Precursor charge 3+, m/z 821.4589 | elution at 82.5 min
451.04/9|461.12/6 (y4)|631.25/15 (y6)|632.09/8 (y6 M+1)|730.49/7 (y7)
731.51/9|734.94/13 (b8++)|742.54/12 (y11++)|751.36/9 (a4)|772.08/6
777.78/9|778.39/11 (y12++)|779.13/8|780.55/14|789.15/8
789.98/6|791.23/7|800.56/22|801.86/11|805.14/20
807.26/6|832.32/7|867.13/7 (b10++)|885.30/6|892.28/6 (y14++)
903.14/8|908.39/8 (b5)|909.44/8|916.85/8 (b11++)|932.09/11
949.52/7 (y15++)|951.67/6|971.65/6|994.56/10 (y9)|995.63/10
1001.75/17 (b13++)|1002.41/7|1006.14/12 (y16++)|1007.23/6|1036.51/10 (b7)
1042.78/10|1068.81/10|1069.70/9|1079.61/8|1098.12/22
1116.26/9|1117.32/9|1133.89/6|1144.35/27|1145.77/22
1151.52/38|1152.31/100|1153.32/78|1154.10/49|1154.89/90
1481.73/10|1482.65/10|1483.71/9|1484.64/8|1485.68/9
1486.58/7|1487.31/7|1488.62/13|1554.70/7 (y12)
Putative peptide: (tmtpro)-FNNVEAGK(tmtpro)YTVGLGQTR (99%)
Modifications: a TMTpro tag on the N-terminus and a TMTpro tag on K8 | Chemical formula: C97[13C]14H178N26[15N]4O32 | Precursor mass error: -1.0 ppm | Explained intensity: 19% | Cleavages seen: 10 of 16 | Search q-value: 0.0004 | From protein: Hydroxymethylglutaryl-CoA synthase, mitochondrial (Hmgcs2, P54869) | Species: Mus musculus | Order not shown by the fragments: V4-E5, Y9-T10, G12-L13, G14-R17

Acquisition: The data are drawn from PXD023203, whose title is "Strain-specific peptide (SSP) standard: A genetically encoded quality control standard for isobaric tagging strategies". Sample: Mus musculus. A TMTpro 16-plex reference sample built from liver proteomes of eight genetically divergent mouse strains serves as a standard to measure reporter-ion interference, using peptides carrying strain-specific missense variants. The same mixed standard was injected in triplicate with three acquisition methods (high-resolution MS2, SPS-MS3, real-time-search MS3), each with and without FAIMS ion mobility. Sample conditions: material: liver; mixed channels: liver from 8 mouse strains (129S1/SvImJ, A/J, C57BL/6J, CAST/EiJ, NOD/ShiLtJ, NZO/HlLtJ, PWK/PhJ, WSB/EiJ). Protease: trypsin. The mass spectrometer used was Orbitrap Eclipse, with CID as the fragmentation method. Fragments were measured at unit resolution, so match them within 0.5 m/z.